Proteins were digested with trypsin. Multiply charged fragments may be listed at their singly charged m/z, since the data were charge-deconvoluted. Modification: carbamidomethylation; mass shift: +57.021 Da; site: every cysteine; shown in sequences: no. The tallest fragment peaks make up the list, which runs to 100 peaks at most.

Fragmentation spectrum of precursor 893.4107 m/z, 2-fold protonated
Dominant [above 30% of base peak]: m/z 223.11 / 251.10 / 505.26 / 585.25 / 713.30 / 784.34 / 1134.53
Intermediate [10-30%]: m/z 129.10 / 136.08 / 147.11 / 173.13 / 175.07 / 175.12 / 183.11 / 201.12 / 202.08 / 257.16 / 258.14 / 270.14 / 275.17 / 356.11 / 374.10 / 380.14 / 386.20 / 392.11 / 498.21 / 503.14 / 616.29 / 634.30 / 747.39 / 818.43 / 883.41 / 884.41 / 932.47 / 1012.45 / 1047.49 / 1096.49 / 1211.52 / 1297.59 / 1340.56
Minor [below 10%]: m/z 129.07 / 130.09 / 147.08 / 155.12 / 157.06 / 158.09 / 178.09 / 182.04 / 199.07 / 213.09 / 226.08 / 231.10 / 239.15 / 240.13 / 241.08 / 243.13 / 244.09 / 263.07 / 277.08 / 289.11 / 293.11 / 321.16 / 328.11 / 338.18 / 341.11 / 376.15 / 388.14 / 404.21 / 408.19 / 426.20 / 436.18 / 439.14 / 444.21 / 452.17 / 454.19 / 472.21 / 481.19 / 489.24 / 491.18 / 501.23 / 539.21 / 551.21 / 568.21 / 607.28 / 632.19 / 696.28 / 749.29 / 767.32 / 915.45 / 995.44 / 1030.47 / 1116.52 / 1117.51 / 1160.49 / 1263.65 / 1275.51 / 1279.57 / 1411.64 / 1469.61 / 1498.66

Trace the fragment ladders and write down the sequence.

The precursor m/z of 893.4107 at charge 2+ translates to a neutral mass of 1784.807 Da.

y ladder, read from the C-terminal end, beginning with water plus a proton (19.018):
y1 147.11: +128.09 = K
y2 275.17: +128.06 = Q
y3 404.21: +129.04 = E
y4 505.26: +101.05 = T
y5 634.30: +129.04 = E
y6 747.39: +113.09 = L/I
y7 818.43: +71.04 = A
y8 932.47: +114.04 = N
y9 1047.49: +115.02 = D
y10 1134.53: +87.04 = S
y11 1297.59: +163.06 = Y
y12 1411.64: +114.05 = N
y13 1498.66: +87.02 = S
Between the last y ion and the whole peptide (MH+): 287.15 = a gap that fits M + R (order open)

Sequence with mass gaps: <287.15>SNYSDNALETEQK. L = Leu or Ile.

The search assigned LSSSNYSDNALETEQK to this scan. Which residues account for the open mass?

- LSS: calculated 287.148, observed 287.15
The whole peptide comes to 1784.806 Da, against 1784.807 measured.

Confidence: 99%
Labelled peaks:
y1-H2O 129.10
y1-NH3 130.09
imm Y 136.08
internal-SS-CO 147.08
y1 147.11
internal-SS-H2O 157.06
a2 173.13
internal-SS 175.07
b2-H2O 183.11
b2 201.12
internal-SN 202.08
internal-ET-H2O 213.09
internal-YS-CO 223.11
internal-ET 231.10
internal-LE 243.13
internal-YS 251.10
y2-H2O 257.16
y2-NH3 258.14
b3-H2O 270.14
y2 275.17
internal-SSN 289.11
y3-H2O 386.20
internal-SDNA 388.14
y3 404.21
internal-SSNY 452.17
b5-NH3 472.21
y4 505.26
y5-H2O 616.29
y5 634.30
y6 747.39
y14-H2O(2+) 784.34
y7 818.43
precursor-H2O(2+) 884.41
y8-NH3 915.45
y8 932.47
y9-NH3 1030.47
y9 1047.49
y10-H2O 1116.52
y10-NH3 1117.51
y10 1134.53
y11-H2O 1279.57
y11 1297.59
y12 1411.64
y13 1498.66